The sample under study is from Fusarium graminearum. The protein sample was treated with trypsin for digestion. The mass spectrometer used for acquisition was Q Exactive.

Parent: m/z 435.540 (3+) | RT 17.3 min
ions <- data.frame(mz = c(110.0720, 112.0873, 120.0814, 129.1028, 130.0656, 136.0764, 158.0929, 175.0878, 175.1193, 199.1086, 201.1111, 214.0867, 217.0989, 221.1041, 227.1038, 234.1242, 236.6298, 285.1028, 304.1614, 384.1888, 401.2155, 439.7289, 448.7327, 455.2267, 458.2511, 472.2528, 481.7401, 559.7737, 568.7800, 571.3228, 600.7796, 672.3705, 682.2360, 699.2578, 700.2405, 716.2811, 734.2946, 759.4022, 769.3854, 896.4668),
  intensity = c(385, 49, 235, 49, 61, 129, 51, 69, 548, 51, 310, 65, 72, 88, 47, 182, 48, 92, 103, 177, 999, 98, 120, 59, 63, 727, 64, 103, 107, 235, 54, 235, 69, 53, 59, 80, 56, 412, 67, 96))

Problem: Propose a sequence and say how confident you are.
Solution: NFM(+15.99)HSTVAPER
Posterior probability: 99%

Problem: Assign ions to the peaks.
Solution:
H immonium: 110.0720
R-17 immonium: 112.0873
F immonium: 120.0814
y1-17: 158.0929
y1: 175.1193
int(PE-28): 199.1086
y3(2+): 201.1111
int(PE): 227.1038
a2: 234.1242
y4(2+): 236.6298
int(M(+15.99)H): 285.1028
y2: 304.1614
y3-17: 384.1888
y3: 401.2155
y8-18(2+): 439.7289
y8(2+): 448.7327
y4-17: 455.2267
y4: 472.2528
y5: 571.3228
y6: 672.3705
b6-18: 716.2811
b6: 734.2946
y7: 759.4022
y8: 896.4668

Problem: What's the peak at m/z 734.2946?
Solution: Peak at m/z 734.2946, assigned b6: the first 6 residues (NFMHST), charge 1+.

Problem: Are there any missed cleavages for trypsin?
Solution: None.

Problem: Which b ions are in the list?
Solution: b6.

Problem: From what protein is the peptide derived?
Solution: Dehydrogenase FUB6 (FUG_LOCUS211466, A0A2H3GU77, Gibberella zeae), residues 59 to 69.